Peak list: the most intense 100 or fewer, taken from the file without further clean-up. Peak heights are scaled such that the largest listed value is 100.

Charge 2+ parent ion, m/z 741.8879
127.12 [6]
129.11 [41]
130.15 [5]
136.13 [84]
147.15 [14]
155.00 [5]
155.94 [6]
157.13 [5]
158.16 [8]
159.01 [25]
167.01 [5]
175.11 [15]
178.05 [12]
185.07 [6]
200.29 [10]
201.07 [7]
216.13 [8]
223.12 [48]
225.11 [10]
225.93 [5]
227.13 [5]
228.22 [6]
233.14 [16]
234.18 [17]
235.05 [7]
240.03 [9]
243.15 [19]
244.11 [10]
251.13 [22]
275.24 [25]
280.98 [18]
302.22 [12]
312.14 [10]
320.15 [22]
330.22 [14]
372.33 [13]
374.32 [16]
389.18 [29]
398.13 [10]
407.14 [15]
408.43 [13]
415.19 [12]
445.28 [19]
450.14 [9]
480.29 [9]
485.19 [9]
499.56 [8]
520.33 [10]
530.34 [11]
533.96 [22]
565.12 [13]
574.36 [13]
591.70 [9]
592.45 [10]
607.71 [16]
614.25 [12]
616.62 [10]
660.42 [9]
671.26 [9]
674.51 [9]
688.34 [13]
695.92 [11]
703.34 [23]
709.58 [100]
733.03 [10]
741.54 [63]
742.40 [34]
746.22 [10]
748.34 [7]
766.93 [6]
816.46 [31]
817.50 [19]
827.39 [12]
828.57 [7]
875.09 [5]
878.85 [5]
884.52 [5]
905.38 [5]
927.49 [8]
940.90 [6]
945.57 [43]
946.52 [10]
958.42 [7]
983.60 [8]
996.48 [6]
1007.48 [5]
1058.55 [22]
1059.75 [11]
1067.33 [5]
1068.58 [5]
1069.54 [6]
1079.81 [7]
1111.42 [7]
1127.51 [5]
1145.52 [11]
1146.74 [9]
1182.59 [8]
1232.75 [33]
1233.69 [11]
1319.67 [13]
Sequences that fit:
#1 YSSSLELEEAVKK [0.99]
Modifications: none | Theoretical neutral mass: 1481.7613 Da | Mass error: -0.1 ppm | Backbone bonds with an ion: 11 of 12 | From protein: Alanine dehydrogenase (ald, A0QVQ8) | Protein positions: 219-231 | Species: Mycolicibacterium smegmatis | Observed mass: 1481.761 Da
Fragment ions: y1-H2O+ 129.11; y1+ 147.15; a2+ 223.12; b2-H2O+ 233.14; b2+ 251.13; y2+ 275.24; b3-H2O+ 320.15; y3+ 374.32; b4-H2O+ 407.14; y4+ 445.28; b5-H2O+ 520.33; y5+ 574.36; y6+ 703.34; precursor-H2O++ 733.03; y7+ 816.46; y7+ iso1 817.50; y8+ 945.57; y8+ iso1 946.52; y9+ 1058.55; y10+ 1145.52; y11+ 1232.75; y11+ iso1 1233.69; y12+ or b12-NH3+ 1319.67

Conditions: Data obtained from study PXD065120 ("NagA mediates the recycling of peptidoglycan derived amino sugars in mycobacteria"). The sample comes from Mycolicibacterium smegmatis. Conditions of this sample: material: whole cells; medium: Middlebrook 7H9; time: mid-exponential phase (OD600 0.8); genotype: nagA deletion mutant. Peptides were produced with trypsin as the protease. Note that the instrument was Orbitrap Fusion. Fragment tolerance: 0.5 m/z.